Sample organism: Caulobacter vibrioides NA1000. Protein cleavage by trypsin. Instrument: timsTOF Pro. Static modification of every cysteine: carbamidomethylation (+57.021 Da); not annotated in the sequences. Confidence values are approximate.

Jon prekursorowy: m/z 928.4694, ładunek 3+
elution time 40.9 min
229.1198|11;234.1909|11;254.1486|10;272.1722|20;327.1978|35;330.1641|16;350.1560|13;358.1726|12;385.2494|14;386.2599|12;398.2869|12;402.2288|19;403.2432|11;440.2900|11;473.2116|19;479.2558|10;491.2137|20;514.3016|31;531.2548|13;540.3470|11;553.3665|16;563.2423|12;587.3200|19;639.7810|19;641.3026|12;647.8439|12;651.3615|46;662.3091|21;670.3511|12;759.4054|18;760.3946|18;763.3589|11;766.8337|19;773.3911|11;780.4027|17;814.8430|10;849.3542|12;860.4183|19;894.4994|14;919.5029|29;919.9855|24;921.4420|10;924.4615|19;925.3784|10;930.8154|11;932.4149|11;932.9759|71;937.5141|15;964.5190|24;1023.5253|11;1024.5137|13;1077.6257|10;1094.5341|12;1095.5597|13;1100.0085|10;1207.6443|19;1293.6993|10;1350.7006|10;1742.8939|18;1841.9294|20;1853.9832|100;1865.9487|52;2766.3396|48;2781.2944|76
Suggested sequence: KTATGQWSTDSDVLESLALEHELPR, very strong, 99%
PTMs: none; Calculated mass: 2782.3774 Da; Backbone bonds with an ion: 13 of 24; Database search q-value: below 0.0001; From protein: DNA polymerase I (polA, A0A0H3CCK5); Taxon: Caulobacter vibrioides; Measured neutral mass: 2782.386 Da; Stretches of unproven order: K1-T4, G5-Q6, T9-D12, V13-L14, E15-S16, A18-L19, P24-R25
Annotated peaks: 272.1722: y2, 385.2494: y3, 514.3016: y4, 651.3615: y5, 780.4027: y6, 964.5190: y8, 1077.6257: y9, 1293.6993: y11, 402.2288: b4, 587.3200: b6, 773.3911: b7, 860.4183: b8, 639.7810: b12 2+, 763.3589: y6-NH3, 330.1641: internal LES, 358.1726: internal ATGQ, 473.2116: internal TGQW